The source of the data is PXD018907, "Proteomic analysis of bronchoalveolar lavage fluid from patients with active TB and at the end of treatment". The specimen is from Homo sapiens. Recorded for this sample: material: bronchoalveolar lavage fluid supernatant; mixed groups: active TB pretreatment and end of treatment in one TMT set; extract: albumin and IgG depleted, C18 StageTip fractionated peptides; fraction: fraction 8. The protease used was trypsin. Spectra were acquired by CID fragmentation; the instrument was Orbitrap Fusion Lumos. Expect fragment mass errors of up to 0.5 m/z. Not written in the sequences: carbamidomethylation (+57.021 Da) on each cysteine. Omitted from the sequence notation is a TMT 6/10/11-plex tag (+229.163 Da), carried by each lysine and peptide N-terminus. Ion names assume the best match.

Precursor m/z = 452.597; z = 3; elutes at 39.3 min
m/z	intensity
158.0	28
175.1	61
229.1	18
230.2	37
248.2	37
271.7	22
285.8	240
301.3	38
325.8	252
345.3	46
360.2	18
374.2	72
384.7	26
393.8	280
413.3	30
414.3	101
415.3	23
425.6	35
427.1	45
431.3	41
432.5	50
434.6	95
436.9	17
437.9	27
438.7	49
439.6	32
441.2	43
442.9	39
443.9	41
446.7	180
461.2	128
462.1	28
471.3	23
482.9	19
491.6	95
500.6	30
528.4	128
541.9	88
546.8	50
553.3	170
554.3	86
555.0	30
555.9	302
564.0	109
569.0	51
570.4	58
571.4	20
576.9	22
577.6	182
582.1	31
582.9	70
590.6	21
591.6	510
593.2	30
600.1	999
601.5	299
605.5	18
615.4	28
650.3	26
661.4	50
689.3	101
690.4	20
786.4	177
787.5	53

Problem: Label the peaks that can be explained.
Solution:
* 158.0 = y1-NH3
* 175.1 = y1
* 285.8 = b3^2
* 301.3 = b1
* 345.3 = y6^2
* 374.2 = y3
* 393.8 = y7^2
* 414.3 = b2
* 415.3 = b2 iso1
* 446.7 = precursor-H2O^3
* 461.2 = y4
* 462.1 = y4 iso1
* 491.6 = b7^2
* 528.4 = y9^2
* 553.3 = b3-NH3
* 555.9 = b8^2
* 570.4 = b3
* 571.4 = b3 iso1
* 591.6 = b9^2
* 689.3 = y6
* 690.4 = y6 iso1
* 786.4 = y7
* 787.5 = y7 iso1

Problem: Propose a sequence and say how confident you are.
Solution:
- ALRPPMSQAR	very strong, 99%

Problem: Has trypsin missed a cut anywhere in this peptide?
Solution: No site was missed.